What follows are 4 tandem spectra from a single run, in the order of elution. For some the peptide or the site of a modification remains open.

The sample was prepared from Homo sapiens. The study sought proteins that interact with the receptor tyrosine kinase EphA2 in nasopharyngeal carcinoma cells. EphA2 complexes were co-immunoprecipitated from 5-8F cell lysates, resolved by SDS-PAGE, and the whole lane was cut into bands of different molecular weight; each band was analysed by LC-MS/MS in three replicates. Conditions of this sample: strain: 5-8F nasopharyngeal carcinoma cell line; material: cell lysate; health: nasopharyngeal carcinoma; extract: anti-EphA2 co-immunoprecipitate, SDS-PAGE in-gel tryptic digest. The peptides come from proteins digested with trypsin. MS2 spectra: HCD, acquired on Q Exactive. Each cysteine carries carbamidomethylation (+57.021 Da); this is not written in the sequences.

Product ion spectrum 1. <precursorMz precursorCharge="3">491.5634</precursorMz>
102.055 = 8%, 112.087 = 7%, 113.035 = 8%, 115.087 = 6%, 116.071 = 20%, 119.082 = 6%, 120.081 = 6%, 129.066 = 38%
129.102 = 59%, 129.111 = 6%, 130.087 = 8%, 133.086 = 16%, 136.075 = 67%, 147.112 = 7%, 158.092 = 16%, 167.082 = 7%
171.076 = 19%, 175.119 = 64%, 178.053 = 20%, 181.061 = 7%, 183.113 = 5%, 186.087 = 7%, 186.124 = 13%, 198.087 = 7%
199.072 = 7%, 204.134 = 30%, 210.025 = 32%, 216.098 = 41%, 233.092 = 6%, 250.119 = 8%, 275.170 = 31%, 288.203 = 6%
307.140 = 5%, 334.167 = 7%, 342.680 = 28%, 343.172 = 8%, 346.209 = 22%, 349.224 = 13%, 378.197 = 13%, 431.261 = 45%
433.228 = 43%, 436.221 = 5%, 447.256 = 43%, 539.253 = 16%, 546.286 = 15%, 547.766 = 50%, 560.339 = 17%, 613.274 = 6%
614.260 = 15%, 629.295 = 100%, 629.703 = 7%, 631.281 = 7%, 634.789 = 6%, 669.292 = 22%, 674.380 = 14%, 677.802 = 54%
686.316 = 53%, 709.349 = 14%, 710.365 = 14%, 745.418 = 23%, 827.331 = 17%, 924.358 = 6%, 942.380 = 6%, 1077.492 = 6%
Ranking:
* TNYNDRYDE(me)IR (90%)
Mods: methylation on E9 | Calculated mass: 1471.6692 Da | Precursor error: -0.5 ppm
Fragment annotation:
102.055 = 8% [unassigned], 112.087 = 7% [imm(R-NH3)], 113.035 = 8% [unassigned], 115.087 = 6% [unassigned], 116.071 = 20% [unassigned], 119.082 = 6% [unassigned], 120.081 = 6% [unassigned], 129.066 = 38% [unassigned]
129.102 = 59% [unassigned], 129.111 = 6% [unassigned], 130.087 = 8% [unassigned], 133.086 = 16% [unassigned], 136.075 = 67% [imm(Y)], 147.112 = 7% [unassigned], 158.092 = 16% [y1-NH3], 167.082 = 7% [unassigned]
171.076 = 19% [unassigned], 175.119 = 64% [y1], 178.053 = 20% [unassigned], 181.061 = 7% [unassigned], 183.113 = 5% [unassigned], 186.087 = 7% [unassigned], 186.124 = 13% [unassigned], 198.087 = 7% [b2-H2O]
199.072 = 7% [b2-NH3], 204.134 = 30% [unassigned], 210.025 = 32% [unassigned], 216.098 = 41% [b2], 233.092 = 6% [unassigned], 250.119 = 8% [unassigned], 275.170 = 31% [unassigned], 288.203 = 6% [y2]
307.140 = 5% [unassigned], 334.167 = 7% [unassigned], 342.680 = 28% [unassigned], 343.172 = 8% [unassigned], 346.209 = 22% [unassigned], 349.224 = 13% [unassigned], 378.197 = 13% [unassigned], 431.261 = 45% [y3]
433.228 = 43% [y6++], 436.221 = 5% [unassigned], 447.256 = 43% [unassigned], 539.253 = 16% [y8-NH3++], 546.286 = 15% [y4], 547.766 = 50% [y8++], 560.339 = 17% [unassigned], 613.274 = 6% [unassigned]
614.260 = 15% [unassigned], 629.295 = 100% [y9++], 629.703 = 7% [unassigned], 631.281 = 7% [unassigned], 634.789 = 6% [unassigned], 669.292 = 22% [unassigned], 674.380 = 14% [unassigned], 677.802 = 54% [y10-NH3++]
686.316 = 53% [y10++], 709.349 = 14% [y5], 710.365 = 14% [unassigned], 745.418 = 23% [unassigned], 827.331 = 17% [unassigned], 924.358 = 6% [unassigned], 942.380 = 6% [unassigned], 1077.492 = 6% [y8-NH3]

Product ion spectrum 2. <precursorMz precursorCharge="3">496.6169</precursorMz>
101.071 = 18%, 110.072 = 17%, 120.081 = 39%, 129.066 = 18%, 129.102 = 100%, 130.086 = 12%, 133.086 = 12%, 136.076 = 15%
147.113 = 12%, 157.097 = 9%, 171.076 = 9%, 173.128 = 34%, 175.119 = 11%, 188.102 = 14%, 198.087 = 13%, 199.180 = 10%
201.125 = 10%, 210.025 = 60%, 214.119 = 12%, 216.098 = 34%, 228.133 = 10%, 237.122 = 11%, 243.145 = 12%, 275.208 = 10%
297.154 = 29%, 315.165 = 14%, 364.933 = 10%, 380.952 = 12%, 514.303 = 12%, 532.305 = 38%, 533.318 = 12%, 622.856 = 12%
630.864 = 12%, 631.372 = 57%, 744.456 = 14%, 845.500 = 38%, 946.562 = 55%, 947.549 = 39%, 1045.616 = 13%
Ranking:
* AGVNTVTTLVE(me)NKK (85%)
Mods: methylation on E11 | Calculated mass: 1486.8355 Da | Precursor error: -4.5 ppm
Fragment annotation:
101.071 = 18% [a2], 110.072 = 17% [unassigned], 120.081 = 39% [unassigned], 129.066 = 18% [b2], 129.102 = 100% [y1-H2O], 130.086 = 12% [y1-NH3], 133.086 = 12% [unassigned], 136.076 = 15% [unassigned]
147.113 = 12% [y1], 157.097 = 9% [unassigned], 171.076 = 9% [unassigned], 173.128 = 34% [unassigned], 175.119 = 11% [unassigned], 188.102 = 14% [unassigned], 198.087 = 13% [unassigned], 199.180 = 10% [unassigned]
201.125 = 10% [unassigned], 210.025 = 60% [unassigned], 214.119 = 12% [unassigned], 216.098 = 34% [unassigned], 228.133 = 10% [b3], 237.122 = 11% [unassigned], 243.145 = 12% [unassigned], 275.208 = 10% [y2]
297.154 = 29% [VNT-H2O internal], 315.165 = 14% [VNT internal], 364.933 = 10% [unassigned], 380.952 = 12% [unassigned], 514.303 = 12% [y4-H2O], 532.305 = 38% [y4], 533.318 = 12% [unassigned], 622.856 = 12% [unassigned]
630.864 = 12% [y11++], 631.372 = 57% [y5], 744.456 = 14% [y6], 845.500 = 38% [y7], 946.562 = 55% [y8], 947.549 = 39% [unassigned], 1045.616 = 13% [y9]

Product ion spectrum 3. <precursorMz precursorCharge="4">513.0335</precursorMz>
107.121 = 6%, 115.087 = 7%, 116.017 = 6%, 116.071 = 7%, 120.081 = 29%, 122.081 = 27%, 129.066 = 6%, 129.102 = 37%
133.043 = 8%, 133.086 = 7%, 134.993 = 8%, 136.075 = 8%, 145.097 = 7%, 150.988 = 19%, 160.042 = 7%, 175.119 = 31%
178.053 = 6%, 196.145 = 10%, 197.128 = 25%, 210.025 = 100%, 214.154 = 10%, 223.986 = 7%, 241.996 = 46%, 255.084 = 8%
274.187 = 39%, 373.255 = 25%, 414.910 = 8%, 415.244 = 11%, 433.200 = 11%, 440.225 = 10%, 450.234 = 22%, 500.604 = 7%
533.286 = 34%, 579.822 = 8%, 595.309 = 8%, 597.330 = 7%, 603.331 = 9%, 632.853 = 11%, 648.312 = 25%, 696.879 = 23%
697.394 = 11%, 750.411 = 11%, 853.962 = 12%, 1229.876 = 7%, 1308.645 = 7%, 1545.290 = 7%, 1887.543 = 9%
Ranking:
* QISAEKQYK(me3)GIIDCVVR (80%)
Fragment annotation:
107.121 = 6% [unassigned], 115.087 = 7% [unassigned], 116.017 = 6% [unassigned], 116.071 = 7% [unassigned], 120.081 = 29% [unassigned], 122.081 = 27% [unassigned], 129.066 = 6% [unassigned], 129.102 = 37% [unassigned]
133.043 = 8% [imm(C(cam))], 133.086 = 7% [unassigned], 134.993 = 8% [unassigned], 136.075 = 8% [imm(Y)], 145.097 = 7% [unassigned], 150.988 = 19% [unassigned], 160.042 = 7% [unassigned], 175.119 = 31% [y1]
178.053 = 6% [unassigned], 196.145 = 10% [unassigned], 197.128 = 25% [unassigned], 210.025 = 100% [unassigned], 214.154 = 10% [a2], 223.986 = 7% [unassigned], 241.996 = 46% [unassigned], 255.084 = 8% [unassigned]
274.187 = 39% [y2], 373.255 = 25% [y3], 414.910 = 8% [unassigned], 415.244 = 11% [unassigned], 433.200 = 11% [unassigned], 440.225 = 10% [unassigned], 450.234 = 22% [unassigned], 500.604 = 7% [unassigned]
533.286 = 34% [y4], 579.822 = 8% [unassigned], 595.309 = 8% [unassigned], 597.330 = 7% [unassigned], 603.331 = 9% [y15+++], 632.853 = 11% [y10++], 648.312 = 25% [y5], 696.879 = 23% [y11++]
697.394 = 11% [unassigned], 750.411 = 11% [b13-NH3++], 853.962 = 12% [unassigned], 1229.876 = 7% [unassigned], 1308.645 = 7% [unassigned], 1545.290 = 7% [unassigned], 1887.543 = 9% [unassigned]

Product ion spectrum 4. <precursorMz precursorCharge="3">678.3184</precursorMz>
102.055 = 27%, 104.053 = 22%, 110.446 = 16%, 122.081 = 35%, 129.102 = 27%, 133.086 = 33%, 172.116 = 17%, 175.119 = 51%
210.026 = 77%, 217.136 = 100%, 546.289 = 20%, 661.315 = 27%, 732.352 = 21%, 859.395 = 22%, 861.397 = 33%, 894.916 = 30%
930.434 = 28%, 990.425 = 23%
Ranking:
* MLAEREEALEEADE(me)LDR (65%)
* MLAEREEALEEADELD(me)R (25%)
The site of the modification is ambiguous.
Fragment annotation under the best match:
102.055 = 27% [imm(E)], 104.053 = 22% [imm(M)], 110.446 = 16% [unassigned], 122.081 = 35% [unassigned], 129.102 = 27% [unassigned], 133.086 = 33% [unassigned], 172.116 = 17% [unassigned], 175.119 = 51% [y1]
210.026 = 77% [unassigned], 217.136 = 100% [a2], 546.289 = 20% [y4], 661.315 = 27% [y5], 732.352 = 21% [y6], 859.395 = 22% [b7], 861.397 = 33% [y7], 894.916 = 30% [y15++]
930.434 = 28% [b8], 990.425 = 23% [unassigned]